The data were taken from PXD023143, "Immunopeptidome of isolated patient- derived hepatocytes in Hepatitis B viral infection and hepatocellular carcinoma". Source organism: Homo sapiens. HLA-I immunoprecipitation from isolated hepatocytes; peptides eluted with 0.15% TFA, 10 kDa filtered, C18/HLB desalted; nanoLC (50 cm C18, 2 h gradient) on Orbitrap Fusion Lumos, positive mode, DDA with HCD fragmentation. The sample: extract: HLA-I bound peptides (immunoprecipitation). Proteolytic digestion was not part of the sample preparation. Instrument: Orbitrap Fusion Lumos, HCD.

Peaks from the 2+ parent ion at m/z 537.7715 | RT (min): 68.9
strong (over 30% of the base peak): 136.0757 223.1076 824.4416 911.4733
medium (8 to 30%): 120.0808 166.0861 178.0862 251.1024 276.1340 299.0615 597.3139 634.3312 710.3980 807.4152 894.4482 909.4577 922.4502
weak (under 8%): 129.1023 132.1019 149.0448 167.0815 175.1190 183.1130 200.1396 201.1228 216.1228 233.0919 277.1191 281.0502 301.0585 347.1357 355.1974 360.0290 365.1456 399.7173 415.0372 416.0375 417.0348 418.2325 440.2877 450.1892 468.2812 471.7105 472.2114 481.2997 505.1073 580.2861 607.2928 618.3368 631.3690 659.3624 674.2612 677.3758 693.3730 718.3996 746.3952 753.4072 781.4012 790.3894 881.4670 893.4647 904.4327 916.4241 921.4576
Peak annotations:
166.0861: y1
597.3139: y4
710.3980: y5
824.4416: y6
911.4733: y7
251.1024: b2
365.1456: b3
634.3312: b5
781.4012: b6
909.4577: b7
276.1340: y2-H2O
277.1191: y2-NH3
580.2861: y4-NH3
693.3730: y5-NH3
807.4152: y6-NH3
893.4647: y7-H2O
894.4482: y7-NH3
233.0919: b2-H2O
347.1357: b3-H2O
223.1076: a2
753.4072: a6
881.4670: a7
120.0808: Imm-F
136.0757: Imm-Y
Call: YSNIRFQF (99%)
Error: -0.9 ppm | Share of listed intensity explained: 72% | Backbone bonds with an ion: 7 of 7 | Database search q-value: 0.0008 | Protein match: Phosphatidylinositol-3,5-bisphosphate 3-phosphatase MTMR6 (MTMR6, Q9Y217) | Order taken from the database: none